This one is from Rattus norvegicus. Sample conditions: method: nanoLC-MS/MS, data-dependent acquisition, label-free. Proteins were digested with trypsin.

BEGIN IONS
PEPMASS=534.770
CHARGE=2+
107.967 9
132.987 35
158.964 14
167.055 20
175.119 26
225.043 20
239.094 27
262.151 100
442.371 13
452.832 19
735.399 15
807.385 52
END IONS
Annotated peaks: no ion series assigned
First choice: not identified
Measured neutral mass: 1067.525 Da